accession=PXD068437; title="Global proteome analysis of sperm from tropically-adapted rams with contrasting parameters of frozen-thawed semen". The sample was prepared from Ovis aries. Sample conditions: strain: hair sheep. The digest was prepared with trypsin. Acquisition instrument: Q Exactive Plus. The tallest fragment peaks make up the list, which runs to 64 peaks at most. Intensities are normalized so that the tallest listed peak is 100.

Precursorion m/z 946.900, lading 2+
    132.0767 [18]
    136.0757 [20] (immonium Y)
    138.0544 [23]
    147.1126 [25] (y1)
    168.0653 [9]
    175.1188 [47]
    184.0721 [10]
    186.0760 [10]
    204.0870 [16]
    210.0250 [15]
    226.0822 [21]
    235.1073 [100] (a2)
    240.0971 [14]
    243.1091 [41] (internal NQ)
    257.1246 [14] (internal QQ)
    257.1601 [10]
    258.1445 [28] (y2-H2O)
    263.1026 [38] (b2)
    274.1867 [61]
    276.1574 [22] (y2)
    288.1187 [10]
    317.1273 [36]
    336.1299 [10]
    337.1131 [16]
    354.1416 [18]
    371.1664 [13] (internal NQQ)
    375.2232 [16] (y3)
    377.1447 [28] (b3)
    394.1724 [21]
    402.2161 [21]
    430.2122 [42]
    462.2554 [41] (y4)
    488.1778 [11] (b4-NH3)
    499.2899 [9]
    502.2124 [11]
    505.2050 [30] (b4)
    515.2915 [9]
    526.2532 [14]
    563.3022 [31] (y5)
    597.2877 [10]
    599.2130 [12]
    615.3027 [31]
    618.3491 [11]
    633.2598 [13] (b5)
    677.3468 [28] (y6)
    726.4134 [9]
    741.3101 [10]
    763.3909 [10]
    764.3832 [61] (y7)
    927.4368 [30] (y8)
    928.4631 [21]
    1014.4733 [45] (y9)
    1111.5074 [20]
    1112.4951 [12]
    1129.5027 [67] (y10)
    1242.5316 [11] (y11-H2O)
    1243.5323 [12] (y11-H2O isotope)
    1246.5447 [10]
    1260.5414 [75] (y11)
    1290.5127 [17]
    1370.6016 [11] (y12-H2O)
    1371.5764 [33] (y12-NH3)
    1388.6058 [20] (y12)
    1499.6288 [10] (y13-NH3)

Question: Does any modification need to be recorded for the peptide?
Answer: No.

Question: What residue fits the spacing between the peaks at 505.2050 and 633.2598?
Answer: A difference of 128.0548 is observed; it matches glutamine (Q), residue mass 128.0586.

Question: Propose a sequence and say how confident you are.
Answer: DFNQQMDSYSNTSVEK
How sure: 99%
Close rivals: none close

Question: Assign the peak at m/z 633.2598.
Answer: The ion observed at m/z 633.2598 is b5. It represents the first 5 residues (DFNQQ), charge 1+.

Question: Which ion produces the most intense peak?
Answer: That peak, m/z 235.1073, is a2: the first 2 residues (DF), charge 1+, minus CO.

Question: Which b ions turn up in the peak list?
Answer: b2, b3, b4 and b5.